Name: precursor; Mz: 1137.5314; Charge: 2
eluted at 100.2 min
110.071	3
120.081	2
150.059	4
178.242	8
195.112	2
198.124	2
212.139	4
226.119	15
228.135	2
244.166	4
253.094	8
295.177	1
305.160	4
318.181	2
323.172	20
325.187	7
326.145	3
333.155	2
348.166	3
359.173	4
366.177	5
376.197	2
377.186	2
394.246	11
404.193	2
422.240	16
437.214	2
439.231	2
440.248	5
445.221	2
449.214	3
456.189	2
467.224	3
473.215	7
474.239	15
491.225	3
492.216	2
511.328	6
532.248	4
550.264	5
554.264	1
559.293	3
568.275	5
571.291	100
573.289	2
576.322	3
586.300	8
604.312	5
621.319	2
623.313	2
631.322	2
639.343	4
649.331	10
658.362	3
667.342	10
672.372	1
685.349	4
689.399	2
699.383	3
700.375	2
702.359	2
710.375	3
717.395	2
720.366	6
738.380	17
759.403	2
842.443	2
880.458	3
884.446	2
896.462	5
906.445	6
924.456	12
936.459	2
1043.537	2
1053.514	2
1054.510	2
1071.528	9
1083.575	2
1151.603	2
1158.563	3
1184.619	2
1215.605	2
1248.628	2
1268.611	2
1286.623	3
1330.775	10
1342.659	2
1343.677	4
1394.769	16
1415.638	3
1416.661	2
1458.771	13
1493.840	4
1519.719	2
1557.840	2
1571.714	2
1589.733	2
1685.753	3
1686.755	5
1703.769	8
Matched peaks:
  571.29 y5
  323.17 internal PPQ
  738.38 b7
  422.24 internal PPQV
  226.12 internal PQ
  474.24 y4
  924.46 b8
  649.33 b6-H2O
  667.34 b6
  1071.53 b9
  1703.77 b15
  253.09 b2
  325.19 internal PQV
  720.37 b7-H2O
  906.45 b8-H2O
  550.26 b5-H2O
  366.18 b3
  1686.76 b15-NH3
  568.28 b5
  896.46 a8
  150.06 y1
  639.34 a6
  359.17 y3-H2O
  449.21 b4-H2O
  110.07 H immonium
  1158.56 b10
  348.17 b3-H2O
  1685.75 b15-H2O
  1286.62 b11
  467.22 b4
  1054.51 b9-H2O iso1
  120.08 F immonium
  1589.73 b14
  1571.71 b14-H2O
  1053.51 b9-H2O
  1043.54 a9
  1268.61 b11-H2O
  228.14 internal QV
  195.11 internal PP
  439.23 a4
  437.21 internal NPPQ
  198.12 internal PQ-CO
  377.19 y3
  554.26 y5-NH3
Leading candidate: HDLTTVAWFSQESSNPPQVM
Estimated probability: 99%
Mods: none
Chemical formula: C100H148N26O33S
Calculated monoisotopic mass: 2273.0423 Da
Error: +2.6 ppm
Backbone bonds with an ion: 15 of 19
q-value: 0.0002
Neutral mass: 2273.048 Da
Termini: one end was not made by the enzyme

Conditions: The origin of the sample is Moorella thermoacetica ATCC 39073. Conditions of this sample: strain: ATCC 39073. Protease for the digest: trypsin. The measurements used Orbitrap Fusion Lumos as the mass spectrometer and HCD for fragmentation.